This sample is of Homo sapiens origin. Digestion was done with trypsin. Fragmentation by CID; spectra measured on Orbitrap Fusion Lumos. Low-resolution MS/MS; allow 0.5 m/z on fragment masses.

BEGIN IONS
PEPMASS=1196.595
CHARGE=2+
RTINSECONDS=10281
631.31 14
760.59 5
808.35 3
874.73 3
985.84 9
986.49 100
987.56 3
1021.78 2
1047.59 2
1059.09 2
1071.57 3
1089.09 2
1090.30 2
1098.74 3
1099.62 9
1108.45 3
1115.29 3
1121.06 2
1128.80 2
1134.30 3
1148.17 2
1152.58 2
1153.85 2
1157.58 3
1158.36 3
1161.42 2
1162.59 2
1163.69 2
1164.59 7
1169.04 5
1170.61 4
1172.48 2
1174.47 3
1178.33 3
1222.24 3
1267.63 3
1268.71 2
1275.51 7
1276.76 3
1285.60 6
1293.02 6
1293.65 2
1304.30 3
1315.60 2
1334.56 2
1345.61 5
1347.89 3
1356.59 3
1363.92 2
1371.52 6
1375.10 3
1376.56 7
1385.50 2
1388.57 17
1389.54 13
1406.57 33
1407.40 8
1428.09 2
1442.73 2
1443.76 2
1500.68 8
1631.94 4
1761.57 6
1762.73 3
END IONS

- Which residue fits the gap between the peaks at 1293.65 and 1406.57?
  The gap equals 112.92 and corresponds to leucine or isoleucine (L/I), which has a residue mass of 113.08.

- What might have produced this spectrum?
  NGMTLLMMGSADALPEEPSAK(tmt)
Posterior probability: 0.99

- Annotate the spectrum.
  986.49 -> y7 | 1406.57 -> b14 | 1388.57 -> b14-H2O | 631.31 -> y4 | 1099.62 -> y8 | 985.84 -> y17-H2O^2 | 1500.68 -> y13 | 1407.40 -> b14 M+1 | 1275.51 -> b13-H2O | 1285.60 -> y10 | 1170.61 -> y9 | 987.56 -> y7 M+1 | 1267.63 -> y10-H2O | 1356.59 -> y11 | 1293.65 -> b13 | 1268.71 -> y10-H2O M+1 | 1152.58 -> y9-H2O

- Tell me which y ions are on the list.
  y4, y7, y8, y9, y10, y11 and y13.

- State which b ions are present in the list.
  b13 and b14.